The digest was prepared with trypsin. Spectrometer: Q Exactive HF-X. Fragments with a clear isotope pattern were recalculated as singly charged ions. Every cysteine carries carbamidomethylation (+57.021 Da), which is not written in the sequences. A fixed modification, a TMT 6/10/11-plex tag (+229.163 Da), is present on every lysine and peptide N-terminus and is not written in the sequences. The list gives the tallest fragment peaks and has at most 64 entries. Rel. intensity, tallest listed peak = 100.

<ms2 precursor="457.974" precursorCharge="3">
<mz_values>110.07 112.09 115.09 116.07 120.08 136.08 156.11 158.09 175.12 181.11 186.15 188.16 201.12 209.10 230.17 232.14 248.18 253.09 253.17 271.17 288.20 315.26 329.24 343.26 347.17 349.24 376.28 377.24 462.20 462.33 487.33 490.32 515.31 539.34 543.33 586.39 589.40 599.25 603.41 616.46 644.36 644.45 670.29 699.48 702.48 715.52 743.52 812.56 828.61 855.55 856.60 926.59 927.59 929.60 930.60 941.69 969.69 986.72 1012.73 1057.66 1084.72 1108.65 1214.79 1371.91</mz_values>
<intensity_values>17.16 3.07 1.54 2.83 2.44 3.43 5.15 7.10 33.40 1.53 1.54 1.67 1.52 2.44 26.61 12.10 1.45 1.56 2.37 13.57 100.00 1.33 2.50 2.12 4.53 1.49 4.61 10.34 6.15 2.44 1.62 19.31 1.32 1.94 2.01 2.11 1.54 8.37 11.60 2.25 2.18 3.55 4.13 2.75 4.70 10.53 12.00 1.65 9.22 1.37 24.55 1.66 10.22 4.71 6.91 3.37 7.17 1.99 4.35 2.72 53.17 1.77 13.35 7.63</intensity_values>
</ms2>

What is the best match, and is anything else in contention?
GKVLIDIR (0.99)

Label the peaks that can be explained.
ion	m/z
y1	175.12
y2	288.20
b2	644.45
b3	743.52
b4	856.60
b5	969.69
b6	1084.72
y1-17	158.09
y2-17	271.17
a2	616.46
a3	715.52
a4	828.61
a5	941.69
precursor	1371.91
imm. R-17	112.09
intact tag	230.17

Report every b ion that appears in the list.
b2, b3, b4, b5 and b6.

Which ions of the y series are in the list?
y1 and y2.

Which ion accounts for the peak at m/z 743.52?
The peak at m/z 743.52 is assigned to b3, which represents the first 3 residues (GKV), charge 1+.